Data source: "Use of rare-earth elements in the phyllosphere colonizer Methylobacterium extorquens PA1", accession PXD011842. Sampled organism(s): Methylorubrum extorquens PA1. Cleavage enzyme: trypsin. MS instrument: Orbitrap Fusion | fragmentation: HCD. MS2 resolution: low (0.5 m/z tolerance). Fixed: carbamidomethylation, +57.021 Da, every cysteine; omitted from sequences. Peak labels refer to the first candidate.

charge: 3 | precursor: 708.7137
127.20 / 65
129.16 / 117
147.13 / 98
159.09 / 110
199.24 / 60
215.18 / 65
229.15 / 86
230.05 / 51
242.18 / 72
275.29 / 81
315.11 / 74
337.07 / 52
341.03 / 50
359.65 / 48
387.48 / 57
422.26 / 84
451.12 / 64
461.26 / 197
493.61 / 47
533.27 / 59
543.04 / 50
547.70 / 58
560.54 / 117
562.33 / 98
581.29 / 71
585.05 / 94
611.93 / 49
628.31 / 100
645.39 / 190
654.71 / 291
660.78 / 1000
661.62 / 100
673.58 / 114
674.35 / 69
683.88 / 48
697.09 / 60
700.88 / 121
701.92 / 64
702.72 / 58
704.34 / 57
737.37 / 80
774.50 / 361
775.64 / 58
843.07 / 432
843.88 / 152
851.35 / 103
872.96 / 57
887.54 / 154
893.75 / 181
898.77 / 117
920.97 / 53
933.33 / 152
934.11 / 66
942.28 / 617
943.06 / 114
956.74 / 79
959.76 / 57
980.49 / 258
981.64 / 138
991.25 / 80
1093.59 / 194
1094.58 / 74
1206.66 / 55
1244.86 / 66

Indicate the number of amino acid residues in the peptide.
19 residues.

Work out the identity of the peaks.
147.13 (y1 +K), 275.29 (y2 +K), 461.26 (y3 +W), 560.54 (y4 +V), 673.58 (y5 +L), 774.50 (y6 +T), 887.54 (y7 +L), 1244.86 (y10 +DEL), 843.07 (y14^2), 562.33 (y14^3), 893.75 (y15^2 +T), 942.28 (y16^2 +P), 628.31 (y16^3), 660.78 (y17^3 +P), 242.18 (b3 +SGP), 129.16 (y1-H2O), 422.26 (b5-H2O), 980.49 (b18-H2O^2), 159.09 (Imm-W), 775.64 (y6 M+1)

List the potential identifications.
#1 SGPPTPDDLDELLTLVWKK	99%

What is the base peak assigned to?
The annotation at m/z 660.78 is y17^3, which stands for the last 17 residues (PPTPDDLDELLTLVWKK), charge 3+.

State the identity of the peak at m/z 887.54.
m/z 887.54 is y7: the last 7 residues (LTLVWKK), charge 1+.

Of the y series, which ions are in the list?
y1, y2, y3, y4, y5, y6, y7, y10, y14, y15, y16 and y17.

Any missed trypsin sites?
1, on the C-terminal side of K18.